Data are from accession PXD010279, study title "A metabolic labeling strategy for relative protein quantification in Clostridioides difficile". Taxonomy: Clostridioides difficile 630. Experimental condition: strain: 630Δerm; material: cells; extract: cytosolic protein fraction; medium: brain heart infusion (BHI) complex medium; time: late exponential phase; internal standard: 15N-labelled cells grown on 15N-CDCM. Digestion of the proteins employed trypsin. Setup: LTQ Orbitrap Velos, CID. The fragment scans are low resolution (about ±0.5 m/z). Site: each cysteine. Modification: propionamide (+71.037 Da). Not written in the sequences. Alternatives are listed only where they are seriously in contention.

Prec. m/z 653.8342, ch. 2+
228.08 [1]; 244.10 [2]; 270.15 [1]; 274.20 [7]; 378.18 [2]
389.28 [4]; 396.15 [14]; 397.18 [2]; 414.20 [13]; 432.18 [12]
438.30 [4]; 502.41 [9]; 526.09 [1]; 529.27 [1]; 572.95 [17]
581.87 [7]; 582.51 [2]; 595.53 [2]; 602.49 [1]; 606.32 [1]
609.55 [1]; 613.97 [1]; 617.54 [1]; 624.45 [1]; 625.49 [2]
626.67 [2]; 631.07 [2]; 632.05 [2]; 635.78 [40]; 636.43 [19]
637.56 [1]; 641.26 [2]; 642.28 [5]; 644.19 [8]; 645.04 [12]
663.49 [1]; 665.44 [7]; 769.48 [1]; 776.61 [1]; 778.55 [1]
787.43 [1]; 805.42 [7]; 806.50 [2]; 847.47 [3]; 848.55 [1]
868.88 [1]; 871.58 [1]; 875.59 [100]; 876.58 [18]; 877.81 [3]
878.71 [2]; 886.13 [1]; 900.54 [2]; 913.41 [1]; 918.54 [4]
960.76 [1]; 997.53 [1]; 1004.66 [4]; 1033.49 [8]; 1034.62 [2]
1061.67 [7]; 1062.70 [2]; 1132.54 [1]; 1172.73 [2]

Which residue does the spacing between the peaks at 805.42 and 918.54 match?
The gap amounts to 113.12; the matching residue is leucine or isoleucine (L/I) at residue mass 113.08.

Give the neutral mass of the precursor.
1305.654 Da, i.e. (m/z − 1.00728) × 2.

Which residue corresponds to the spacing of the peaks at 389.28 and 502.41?
Here the gap is 113.13, a match for leucine or isoleucine (L/I) with its residue mass of 113.08.

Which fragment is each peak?
274.20 -> y2 +VR | 389.28 -> y3 +D | 502.41 -> y4 +L | 665.44 -> y5 +Y | 875.59 -> y7 +PL | 438.30 -> y7++ | 1004.66 -> y8 +E | 1061.67 -> y9 +G | 581.87 -> y10++ +T | 432.18 -> b5 | 642.28 -> b7 +PL | 805.42 -> b8 +Y | 918.54 -> b9 +L | 1033.49 -> b10 +D | 572.95 -> y10-H2O++ | 414.20 -> b5-H2O | 645.04 -> p-H2O++ | 806.50 -> b8 M+1 | 876.58 -> y7 M+1 | 1034.62 -> b10 M+1 | 1062.70 -> y9 M+1

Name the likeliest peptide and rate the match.
GSTGEPLYLDVR - 99%

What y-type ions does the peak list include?
y2, y3, y4, y5, y7, y8, y9 and y10.

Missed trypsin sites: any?
None.

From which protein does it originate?
Pyruvate:ferredoxin oxidoreductase (pfo, Q183B6), residues 334 to 345.